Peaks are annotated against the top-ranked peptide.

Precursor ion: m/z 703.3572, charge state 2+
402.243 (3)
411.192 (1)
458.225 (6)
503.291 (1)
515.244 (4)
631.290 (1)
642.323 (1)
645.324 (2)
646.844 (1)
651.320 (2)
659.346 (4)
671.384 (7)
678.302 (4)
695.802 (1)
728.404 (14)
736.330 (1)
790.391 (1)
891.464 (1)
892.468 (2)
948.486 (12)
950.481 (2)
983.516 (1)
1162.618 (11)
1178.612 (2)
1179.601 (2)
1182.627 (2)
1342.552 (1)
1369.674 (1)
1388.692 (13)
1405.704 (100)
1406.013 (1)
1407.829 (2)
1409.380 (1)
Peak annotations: 1405.704: precursor; 728.404: y7; 948.486: y9; 1162.618: y10; 671.384: y6; 458.225: b3; 515.244: b4; 678.302: b5; 402.243: y3; 891.464: y8; 503.291: y4
Peptide call: NEK[+86.0368]GYGPATQVR (prob. 0.90)
Mods: hydroxyisobutyrylation on K3 | Precursor error: +0.1 ppm | Measured neutral mass: 1404.700 Da

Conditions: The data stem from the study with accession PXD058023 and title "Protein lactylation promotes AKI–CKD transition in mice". The sample originates from Mus musculus. Experimental condition: material: kidney. Enzyme used for proteolysis: trypsin. MS instrument: timsTOF Pro. Fragment m/z values are singly charged equivalents where a charge could be assigned, and as recorded otherwise.